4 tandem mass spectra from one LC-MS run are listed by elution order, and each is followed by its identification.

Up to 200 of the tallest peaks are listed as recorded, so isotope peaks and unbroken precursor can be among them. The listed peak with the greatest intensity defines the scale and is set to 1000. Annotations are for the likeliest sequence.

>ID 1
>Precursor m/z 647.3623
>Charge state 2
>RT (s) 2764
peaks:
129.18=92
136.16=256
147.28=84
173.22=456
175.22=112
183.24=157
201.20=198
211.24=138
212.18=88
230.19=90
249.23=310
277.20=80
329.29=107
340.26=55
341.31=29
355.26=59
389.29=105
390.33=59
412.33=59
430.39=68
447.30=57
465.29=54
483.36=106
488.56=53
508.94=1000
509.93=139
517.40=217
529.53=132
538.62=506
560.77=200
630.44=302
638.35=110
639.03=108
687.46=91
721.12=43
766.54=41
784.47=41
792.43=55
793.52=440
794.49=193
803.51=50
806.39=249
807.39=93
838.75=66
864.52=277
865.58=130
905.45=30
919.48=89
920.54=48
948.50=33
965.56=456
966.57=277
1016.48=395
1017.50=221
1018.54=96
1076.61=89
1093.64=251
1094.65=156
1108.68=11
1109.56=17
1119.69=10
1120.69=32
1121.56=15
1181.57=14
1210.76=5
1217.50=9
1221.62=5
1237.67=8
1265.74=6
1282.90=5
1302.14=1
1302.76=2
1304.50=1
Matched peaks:
  175.22 y1
  389.29 y3
  517.40 y4
  630.44 y5
  793.52 y6
  864.52 y7
  965.56 y8
  1093.64 y9
  201.20 b2
  329.29 b3
  430.39 b4
  905.45 b8
  1119.69 b10
  948.50 y8-NH3
  1076.61 y9-NH3
  183.24 b2-H2O
  412.33 b4-H2O
  173.22 a2
  483.36 y8(2+) or b5-H2O
  638.35 precursor-H2O(2+)
  136.16 Imm-Y
  794.49 y6 iso1
  865.58 y7 iso1
  966.57 y8 iso1
  1094.65 y9 iso1
Candidates:
  SIQTAYIQTIR (almost certain)
PTMs: none

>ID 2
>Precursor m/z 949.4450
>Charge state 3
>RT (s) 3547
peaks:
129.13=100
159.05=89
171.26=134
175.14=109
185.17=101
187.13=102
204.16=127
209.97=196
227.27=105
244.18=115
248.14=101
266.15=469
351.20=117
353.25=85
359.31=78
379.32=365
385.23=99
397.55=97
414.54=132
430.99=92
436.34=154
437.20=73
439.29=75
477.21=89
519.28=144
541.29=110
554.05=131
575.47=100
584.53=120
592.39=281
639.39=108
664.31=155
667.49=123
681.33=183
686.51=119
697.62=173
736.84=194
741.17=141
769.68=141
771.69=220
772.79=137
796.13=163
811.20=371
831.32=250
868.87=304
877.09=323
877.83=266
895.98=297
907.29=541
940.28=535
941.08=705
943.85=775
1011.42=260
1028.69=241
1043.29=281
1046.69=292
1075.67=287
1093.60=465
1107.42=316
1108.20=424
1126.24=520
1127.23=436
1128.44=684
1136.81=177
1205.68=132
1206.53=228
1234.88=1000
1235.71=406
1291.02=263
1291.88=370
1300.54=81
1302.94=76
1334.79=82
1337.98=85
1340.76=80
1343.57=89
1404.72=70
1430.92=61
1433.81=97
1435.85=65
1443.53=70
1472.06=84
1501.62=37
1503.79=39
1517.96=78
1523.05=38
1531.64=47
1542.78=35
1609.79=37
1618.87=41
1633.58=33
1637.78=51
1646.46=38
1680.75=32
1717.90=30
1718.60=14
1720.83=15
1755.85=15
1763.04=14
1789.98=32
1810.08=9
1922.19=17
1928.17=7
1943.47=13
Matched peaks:
  175.14 y1
  519.28 y4
  1093.60 y10
  1531.64 y14
  1717.90 y16
  1046.69 y20(2+)
  1128.44 y21(2+)
  1206.53 y23(2+)
  1234.88 y24(2+)
  1291.02 y25(2+)
  129.13 b2
  266.15 b3
  379.32 b4
  436.34 b5
  592.39 b7
  1430.92 b15
  877.83 b18(2+)
  1107.42 b23(2+)
  248.14 b3-H2O
  943.85 precursor-H2O(3+)
Candidates:
  GAHLGGVYGLGFADDSHVVSSGEDAC(cam)IR (almost certain)
PTMs: carbamidomethylation on C26

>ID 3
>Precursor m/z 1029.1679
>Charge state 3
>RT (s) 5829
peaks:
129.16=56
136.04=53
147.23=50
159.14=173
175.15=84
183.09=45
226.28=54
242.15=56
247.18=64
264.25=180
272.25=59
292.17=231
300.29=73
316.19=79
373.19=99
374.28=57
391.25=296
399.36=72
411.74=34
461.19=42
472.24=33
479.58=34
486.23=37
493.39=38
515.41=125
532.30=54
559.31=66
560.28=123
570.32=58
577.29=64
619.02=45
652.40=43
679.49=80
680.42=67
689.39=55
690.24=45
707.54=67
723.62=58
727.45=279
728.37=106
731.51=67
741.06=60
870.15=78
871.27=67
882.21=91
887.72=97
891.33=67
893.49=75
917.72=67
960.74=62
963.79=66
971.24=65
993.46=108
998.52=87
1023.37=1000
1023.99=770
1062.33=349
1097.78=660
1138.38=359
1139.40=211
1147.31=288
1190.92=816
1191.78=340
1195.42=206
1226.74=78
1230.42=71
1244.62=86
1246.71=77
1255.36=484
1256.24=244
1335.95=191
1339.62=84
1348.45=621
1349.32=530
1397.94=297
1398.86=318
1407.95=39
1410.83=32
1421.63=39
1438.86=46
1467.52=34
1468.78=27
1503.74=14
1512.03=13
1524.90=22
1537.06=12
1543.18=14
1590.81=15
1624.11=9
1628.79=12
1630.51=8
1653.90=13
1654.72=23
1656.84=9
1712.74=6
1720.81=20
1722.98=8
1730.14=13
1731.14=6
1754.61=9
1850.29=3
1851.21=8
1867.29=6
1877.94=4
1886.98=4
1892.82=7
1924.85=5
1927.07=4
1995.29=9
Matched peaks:
  175.15 y1
  515.41 y4
  727.45 y6
  472.24 y8(2+)
  679.49 y11(2+)
  917.72 y15(2+)
  1062.33 y18(2+)
  1097.78 y19(2+)
  1147.31 y20(2+)
  1190.92 y21(2+)
  1255.36 y22(2+)
  1348.45 y23(2+)
  1397.94 y24(2+)
  292.17 b2
  391.25 b3
  577.29 b4
  1339.62 b12
  1138.38 y20-H2O(2+)
  373.19 b3-H2O
  559.31 b4-H2O
  560.28 b4-NH3
  689.39 b5-NH3
  998.52 b17-H2O(2+)
  264.25 a2
  1023.37 precursor-H2O(3+)
  136.04 Imm-Y
  159.14 Imm-W
  728.37 y6 iso1
Candidates:
  QYVWESVADSSSYLIREETDPDNILR (almost certain)
PTMs: none

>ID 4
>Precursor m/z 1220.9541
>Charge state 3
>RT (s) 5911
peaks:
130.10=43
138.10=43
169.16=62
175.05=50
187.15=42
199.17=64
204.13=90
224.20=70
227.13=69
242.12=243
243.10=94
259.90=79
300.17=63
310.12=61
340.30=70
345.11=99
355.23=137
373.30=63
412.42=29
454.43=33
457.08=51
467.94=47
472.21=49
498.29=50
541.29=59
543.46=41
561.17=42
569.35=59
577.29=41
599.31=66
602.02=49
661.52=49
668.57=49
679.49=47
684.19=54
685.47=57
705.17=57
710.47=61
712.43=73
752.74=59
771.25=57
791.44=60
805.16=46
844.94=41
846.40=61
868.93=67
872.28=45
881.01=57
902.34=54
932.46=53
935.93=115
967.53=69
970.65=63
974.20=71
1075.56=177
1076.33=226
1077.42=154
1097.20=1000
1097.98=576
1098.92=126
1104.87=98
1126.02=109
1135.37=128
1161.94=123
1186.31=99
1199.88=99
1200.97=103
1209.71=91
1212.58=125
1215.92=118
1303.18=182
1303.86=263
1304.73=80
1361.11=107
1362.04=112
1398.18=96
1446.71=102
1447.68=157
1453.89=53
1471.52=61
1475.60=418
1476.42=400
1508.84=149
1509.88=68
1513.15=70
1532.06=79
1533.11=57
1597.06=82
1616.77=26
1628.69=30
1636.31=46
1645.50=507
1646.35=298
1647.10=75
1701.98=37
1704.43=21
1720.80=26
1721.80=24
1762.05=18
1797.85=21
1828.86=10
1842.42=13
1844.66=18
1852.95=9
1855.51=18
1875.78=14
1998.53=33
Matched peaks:
  175.05 y1
  974.20 y17(2+)
  1104.87 y19(2+)
  1161.94 y20(2+)
  1303.18 y23(2+)
  1361.11 y24(2+)
  1446.71 y26(2+)
  1475.60 y27(2+)
  1532.06 y28(2+)
  1097.20 y30(3+)
  373.30 b4
  599.31 b6
  712.43 b7
  935.93 b18(2+)
  242.12 b3-H2O
  355.23 b4-H2O
  1852.95 b18-H2O
  345.11 a4
  1212.58 a13
Candidates:
  ASTLPEIGGDDPSVIYVRPGYEANLDSLVQDTIR (highly likely)
PTMs: none

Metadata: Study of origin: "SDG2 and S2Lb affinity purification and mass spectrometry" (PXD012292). Species of origin: Arabidopsis thaliana. Anti-GFP or anti-MYC trap immunoprecipitation from 10-day-old seedlings in modified RIPA buffer; single SDS-PAGE gel slice, in-gel trypsin/LysC digestion; nanoLC C18 100-min gradient on Orbitrap Fusion, HCD MS/MS in ion trap. Conditions of this sample: material: seedlings; time: 10 days old. enzyme=trypsin. The mass spectrometer was Orbitrap Fusion. Expect fragment mass errors of up to 0.5 m/z.